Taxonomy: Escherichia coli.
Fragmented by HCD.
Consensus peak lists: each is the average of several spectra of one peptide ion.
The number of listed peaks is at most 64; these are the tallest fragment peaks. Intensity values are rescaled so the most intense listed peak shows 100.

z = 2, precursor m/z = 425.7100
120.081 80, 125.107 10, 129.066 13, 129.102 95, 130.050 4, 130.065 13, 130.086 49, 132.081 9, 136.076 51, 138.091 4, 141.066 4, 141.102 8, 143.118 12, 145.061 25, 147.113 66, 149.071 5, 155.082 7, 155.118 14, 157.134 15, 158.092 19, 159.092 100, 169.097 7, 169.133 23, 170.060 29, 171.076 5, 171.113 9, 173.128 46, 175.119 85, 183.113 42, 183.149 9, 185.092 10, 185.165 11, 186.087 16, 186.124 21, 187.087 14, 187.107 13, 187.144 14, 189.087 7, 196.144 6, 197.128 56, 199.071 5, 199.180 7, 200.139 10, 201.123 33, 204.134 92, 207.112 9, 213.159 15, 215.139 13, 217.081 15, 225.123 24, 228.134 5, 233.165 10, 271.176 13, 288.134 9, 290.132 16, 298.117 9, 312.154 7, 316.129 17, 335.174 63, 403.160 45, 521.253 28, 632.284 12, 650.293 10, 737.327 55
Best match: LSEWMGK
How sure: almost certain
Share of listed intensity explained: 50% | Backbone bonds with an ion: 6 of 6 | Protein match: Peptidoglycan D,D-transpeptidase MrdA (mrdA, P0AD65) | Residues the ladder does not order: none
What each peak is: 147.113 -> y1; 204.134 -> y2; 335.174 -> y3; 521.253 -> y4; 650.293 -> y5; 737.327 -> y6; 201.123 -> b2; 129.102 -> y1-H2O; 130.086 -> y1-NH3; 186.124 -> y2-H2O; 187.107 -> y2-NH3; 632.284 -> y5-H2O; 183.113 -> b2-H2O; 312.154 -> b3-H2O; 173.128 -> a2; 403.160 -> SEW internal; 159.092 -> immonium W